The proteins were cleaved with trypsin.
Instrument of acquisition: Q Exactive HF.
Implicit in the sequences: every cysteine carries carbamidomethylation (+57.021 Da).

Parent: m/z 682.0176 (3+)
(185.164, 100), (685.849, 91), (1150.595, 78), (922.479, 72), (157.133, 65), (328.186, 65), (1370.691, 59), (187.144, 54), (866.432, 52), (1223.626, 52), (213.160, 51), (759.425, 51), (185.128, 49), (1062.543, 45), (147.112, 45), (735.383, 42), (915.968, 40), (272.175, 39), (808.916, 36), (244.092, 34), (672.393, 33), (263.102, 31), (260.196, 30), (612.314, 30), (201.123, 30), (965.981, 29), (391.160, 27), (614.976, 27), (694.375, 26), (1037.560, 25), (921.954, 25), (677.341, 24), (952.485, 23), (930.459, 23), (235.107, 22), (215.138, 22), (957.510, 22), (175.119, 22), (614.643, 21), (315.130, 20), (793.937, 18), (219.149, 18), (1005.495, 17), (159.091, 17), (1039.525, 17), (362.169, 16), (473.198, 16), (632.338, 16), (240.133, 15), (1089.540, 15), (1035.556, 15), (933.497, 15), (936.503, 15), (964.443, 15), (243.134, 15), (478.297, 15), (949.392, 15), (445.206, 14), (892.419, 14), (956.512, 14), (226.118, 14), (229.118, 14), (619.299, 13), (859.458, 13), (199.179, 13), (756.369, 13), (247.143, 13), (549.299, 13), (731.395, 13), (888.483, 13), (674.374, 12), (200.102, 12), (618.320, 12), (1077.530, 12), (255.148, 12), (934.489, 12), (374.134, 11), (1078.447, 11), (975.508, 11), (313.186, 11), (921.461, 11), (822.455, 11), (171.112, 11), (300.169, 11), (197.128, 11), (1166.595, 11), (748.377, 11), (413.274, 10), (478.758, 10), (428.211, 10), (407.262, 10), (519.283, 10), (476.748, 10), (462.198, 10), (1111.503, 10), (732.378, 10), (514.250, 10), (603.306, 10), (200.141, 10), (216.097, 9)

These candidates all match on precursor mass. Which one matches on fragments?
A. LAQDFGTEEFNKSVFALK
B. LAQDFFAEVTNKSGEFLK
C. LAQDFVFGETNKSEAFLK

C, that is, LAQDFVFGETNKSEAFLK.

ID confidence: high
Assigned peaks: 147.112 [y1], 157.133 [a2], 185.128 [b2], 260.196 [y2], 313.186 [b3], 315.130 [AQD internal], 362.169 [DFV internal], 391.160 [QDF internal], 407.262 [y3], 428.211 [b4], 462.198 [AQDF internal], 478.297 [y4], 519.283 [y9(2+)], 603.306 [y11-H2O(2+)], 612.314 [y11(2+)], 685.849 [y12(2+)], 694.375 [y6], 735.383 [y13(2+)], 808.916 [y14(2+)], 866.432 [y15(2+)], 921.461 [y16-H2O(2+)], 921.954 [y16-NH3(2+)], 930.459 [y16(2+)], 936.503 [y8], 965.981 [y17(2+)], 1037.560 [y9], 1166.595 [y10], 1223.626 [y11], 1370.691 [y12]